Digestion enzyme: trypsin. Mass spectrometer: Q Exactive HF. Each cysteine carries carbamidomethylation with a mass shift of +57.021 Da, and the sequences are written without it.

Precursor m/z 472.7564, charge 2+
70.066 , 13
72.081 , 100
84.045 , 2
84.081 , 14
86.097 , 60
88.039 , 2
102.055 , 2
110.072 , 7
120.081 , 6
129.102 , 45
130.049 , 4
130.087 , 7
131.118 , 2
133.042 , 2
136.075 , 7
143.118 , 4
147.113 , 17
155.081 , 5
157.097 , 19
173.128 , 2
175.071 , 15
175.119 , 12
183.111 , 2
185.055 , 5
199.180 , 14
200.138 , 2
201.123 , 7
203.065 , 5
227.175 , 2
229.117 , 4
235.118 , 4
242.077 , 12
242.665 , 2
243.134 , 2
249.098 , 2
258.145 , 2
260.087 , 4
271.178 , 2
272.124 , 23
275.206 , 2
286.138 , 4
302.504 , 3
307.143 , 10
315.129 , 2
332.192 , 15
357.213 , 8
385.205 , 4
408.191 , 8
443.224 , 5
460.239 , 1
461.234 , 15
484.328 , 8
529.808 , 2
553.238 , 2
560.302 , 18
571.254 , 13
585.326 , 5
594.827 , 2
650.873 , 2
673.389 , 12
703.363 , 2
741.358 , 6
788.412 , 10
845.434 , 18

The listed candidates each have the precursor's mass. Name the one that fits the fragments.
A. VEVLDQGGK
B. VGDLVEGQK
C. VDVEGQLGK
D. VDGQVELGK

Candidate B: VGDLVEGQK.

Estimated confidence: secure
Annotation: imm V = 72.081 | imm E-H2O = 84.045 | imm K-NH3 = 84.081 | imm L/I = 86.097 | imm D = 88.039 | imm E = 102.055 | a2 = 129.102 | y1-NH3 = 130.087 | y1 = 147.113 | b2 = 157.097 | internal DL-CO = 201.123 | internal DL = 229.117 | y2-NH3 = 258.145 | b3 = 272.124 | internal GDL = 286.138 | internal EGQ = 315.129 | y3 = 332.192 | a4 = 357.213 | b4 = 385.205 | y4-H2O = 443.224 | y4 = 461.234 | y5 = 560.302 | y6 = 673.389 | y7 = 788.412 | y8 = 845.434